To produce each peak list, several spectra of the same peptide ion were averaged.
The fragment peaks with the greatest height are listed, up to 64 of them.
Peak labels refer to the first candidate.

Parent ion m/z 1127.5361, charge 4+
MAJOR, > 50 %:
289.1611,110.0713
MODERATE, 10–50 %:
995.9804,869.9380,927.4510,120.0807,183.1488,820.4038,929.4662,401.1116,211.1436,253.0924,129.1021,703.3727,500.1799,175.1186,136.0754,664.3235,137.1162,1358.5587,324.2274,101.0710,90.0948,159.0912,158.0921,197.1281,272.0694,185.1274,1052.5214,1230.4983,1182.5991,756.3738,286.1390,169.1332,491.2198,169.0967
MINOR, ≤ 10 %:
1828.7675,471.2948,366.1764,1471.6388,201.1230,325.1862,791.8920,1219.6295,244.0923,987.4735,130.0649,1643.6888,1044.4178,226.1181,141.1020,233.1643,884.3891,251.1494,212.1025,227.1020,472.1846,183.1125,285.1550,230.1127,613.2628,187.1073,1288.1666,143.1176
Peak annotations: 289.16 = y3 +GRG, 272.07 = b2 +C(+39.99)Q, 401.11 = b3 +E, 500.18 = b4 +V, 613.26 = b5 +I, 884.39 = b7 +DR, 1044.42 = b8 +C(+57.02), 1230.50 = b9 +W, 1358.56 = b10 +Q, 1471.64 = b11 +L, 1643.69 = b13 +GD, 1828.77 = b15 +AN, 472.18 = a4, 244.09 = int. GDA, 285.16 = int. VGAG, 286.14 = int. LGD, 324.23 = int. PIL, 325.19 = int. NPI, 366.18 = int. IHD, 471.29 = int. PILF, 101.07 = immonium Q, 110.07 = immonium H, 120.08 = immonium F, 159.09 = immonium W
Plausible peptides:
1) C(+39.99)QEVIDRC(+57.02)WQLGDANPILFIHDVGAGGLSNAMPELVSDGGRG - 90%
Modifications: cyclised carbamidomethylation on C1 and carbamidomethylation on C8 | Calculated monoisotopic mass: 4506.1155 Da | Backbone bonds with an ion: 12 of 41 | Protein match: Phosphoribosylformylglycinamidine synthase (purL, P15254) | Residues the ladder does not order: C1-Q2, D6-R7, G12-D13, A14-N15, P16-G39, G40-G42

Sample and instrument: Material from Escherichia coli was analysed. Spectra were acquired by HCD fragmentation.